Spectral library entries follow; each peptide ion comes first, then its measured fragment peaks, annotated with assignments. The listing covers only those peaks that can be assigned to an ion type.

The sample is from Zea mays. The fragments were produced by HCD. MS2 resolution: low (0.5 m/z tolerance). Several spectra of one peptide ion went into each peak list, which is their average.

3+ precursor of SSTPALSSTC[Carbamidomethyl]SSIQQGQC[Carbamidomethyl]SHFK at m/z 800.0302
- 1406.85 23 (y12)
- 1319.70 14 (y11)
- 1232.62 21 (y10)
- 1120.69 18 (y9 iso1)
- 1119.57 38 (y9)
- 1103.62 28 (y9-NH3 iso1)
- 1102.56 62 (y9-NH3)
- 1062.34 100 (y19++)
- 1053.33 20 (b20++ or y19-H2O++)
- 1013.56 21 (y18++)
- 991.61 38 (y8)
- 978.24 59 (y17++)
- 974.56 44 (b10-H2O or y8-NH3)
- 973.53 14 (y8-H2O)
- 921.67 79 (y16++)
- 878.23 15 (y15++)
- 864.50 28 (y7 iso1)
- 863.44 81 (y7)
- 834.67 19 (y14++)
- 784.14 18 (y13++)
- 708.53 58 (y19+++)
- 679.12 19 (y5 iso1)
- 678.31 38 (y5)
- 539.44 13 (b6-H2O)
- 518.34 17 (y4)
- 432.28 15 (y7++)
- 345.26 13 (a4)
- 294.13 17 (y2)
- 258.12 31 (b3-H2O)
- 175.15 16 (b2)
- 157.05 20 (b2-H2O)
- 147.14 16 (y1)
Reliability: confident

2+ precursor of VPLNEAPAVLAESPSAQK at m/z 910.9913
- 1512.96 10 (y15 iso1)
- 1511.89 10 (y15)
- 1397.89 8 (y14)
- 1360.82 19 (a14)
- 1273.72 13 (b13-H2O)
- 1269.83 16 (y13 iso1)
- 1268.79 26 (y13)
- 1198.72 77 (y12 iso1)
- 1197.68 100 (y12)
- 931.63 13 (y9 iso1)
- 930.56 21 (y9)
- 891.68 8 (b9)
- 861.73 10 (y17++)
- 818.54 10 (y8 iso1)
- 817.49 15 (y8)
- 746.47 13 (y7)
- 625.46 8 (b6 iso1)
- 624.50 21 (b6)
- 618.44 12 (y6 iso1)
- 617.44 28 (y6)
- 607.41 12 (b6-NH3)
- 599.54 9 (y12++)
- 596.43 18 (a6)
- 553.39 20 (b5)
- 531.38 16 (y5 iso1)
- 530.37 43 (y5)
- 525.35 37 (a5)
- 424.33 14 (b4)
- 258.19 9 (y2-NH3)
- 197.21 20 (b2)
- 169.13 19 (a2)
Reliability: confident

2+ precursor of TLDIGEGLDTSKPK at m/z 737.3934
- 1260.51 20 (y12 iso1)
- 1259.53 27 (y12)
- 1145.54 10 (y11 iso1)
- 1144.52 15 (y11)
- 1032.42 31 (y10 iso1)
- 1031.42 63 (y10)
- 1013.41 5 (y10-H2O)
- 974.42 11 (y9)
- 846.42 9 (y8 iso1)
- 845.43 26 (y8)
- 630.42 18 (y12++)
- 572.95 13 (y11++)
- 560.22 13 (y5)
- 472.13 7 (a5)
- 372.17 9 (y3)
- 330.07 77 (b3)
- 312.10 7 (b3-H2O)
- 244.09 34 (y2)
- 215.08 39 (b2)
- 187.11 100 (a2)
- 147.11 8 (y1)
Reliability: confident

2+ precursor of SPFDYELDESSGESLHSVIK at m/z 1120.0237
- 1630.90 36 (y15 iso1)
- 1629.94 51 (y15)
- 1501.82 69 (y14 iso1)
- 1500.85 83 (y14)
- 1388.77 48 (y13 iso1)
- 1387.71 93 (y13)
- 1369.77 26 (y13-H2O)
- 1273.76 33 (y12 iso1)
- 1272.80 56 (y12)
- 1255.84 27 (y12-NH3)
- 1144.75 39 (y11 iso1)
- 1143.70 70 (y11)
- 1126.64 26 (y11-NH3)
- 1076.85 28 (y19++)
- 1056.69 46 (y10)
- 969.56 40 (y9)
- 967.56 27 (b8)
- 954.81 33 (y17++)
- 897.13 49 (y16++)
- 852.42 29 (b7)
- 815.67 34 (y15++)
- 783.58 36 (y7)
- 740.43 25 (b6 iso1)
- 739.43 59 (b6)
- 721.35 32 (b6-H2O)
- 610.35 34 (b5)
- 584.33 35 (y5 iso1)
- 583.39 70 (y5)
- 582.38 43 (a5)
- 448.28 31 (b4 iso1)
- 447.33 100 (b4)
- 446.30 59 (y4)
- 314.38 33 (b3-H2O)
- 260.22 25 (y2)
- 185.17 30 (b2)
- 157.15 35 (a2)
- 147.13 26 (y1)
- 136.04 51 (imm. Y)
- 129.34 38 (y1-H2O)
Reliability: confident